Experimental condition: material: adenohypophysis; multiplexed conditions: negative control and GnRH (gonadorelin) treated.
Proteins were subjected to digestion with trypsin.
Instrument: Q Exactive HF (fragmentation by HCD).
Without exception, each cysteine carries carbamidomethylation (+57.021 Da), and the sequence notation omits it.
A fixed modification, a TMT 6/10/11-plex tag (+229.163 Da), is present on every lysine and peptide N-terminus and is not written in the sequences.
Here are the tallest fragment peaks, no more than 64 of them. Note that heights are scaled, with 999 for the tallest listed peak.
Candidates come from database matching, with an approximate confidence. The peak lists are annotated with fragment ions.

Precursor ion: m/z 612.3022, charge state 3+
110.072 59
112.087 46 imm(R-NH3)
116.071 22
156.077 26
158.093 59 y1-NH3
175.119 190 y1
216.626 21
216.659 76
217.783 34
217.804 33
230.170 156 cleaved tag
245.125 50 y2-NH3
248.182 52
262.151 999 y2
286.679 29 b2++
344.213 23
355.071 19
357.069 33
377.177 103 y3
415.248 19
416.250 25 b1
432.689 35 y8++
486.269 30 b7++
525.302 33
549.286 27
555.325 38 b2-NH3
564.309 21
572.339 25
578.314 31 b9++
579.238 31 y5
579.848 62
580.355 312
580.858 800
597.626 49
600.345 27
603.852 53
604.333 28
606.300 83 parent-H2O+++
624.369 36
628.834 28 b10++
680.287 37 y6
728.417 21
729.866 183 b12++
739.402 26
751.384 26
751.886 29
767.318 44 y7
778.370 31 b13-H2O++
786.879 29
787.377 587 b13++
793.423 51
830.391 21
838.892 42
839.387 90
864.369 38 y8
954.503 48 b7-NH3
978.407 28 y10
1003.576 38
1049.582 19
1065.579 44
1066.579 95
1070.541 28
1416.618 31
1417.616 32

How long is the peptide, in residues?
15 amino acid residues.

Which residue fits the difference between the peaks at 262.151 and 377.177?
The observed gap, 115.026, agrees with the residue mass of aspartate (D), 115.027.

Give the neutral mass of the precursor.
That works out to 1833.885 Da: (m/z − 1.00728) × 3.

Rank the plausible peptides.
WRPSTGGPSTSDDSR (99%)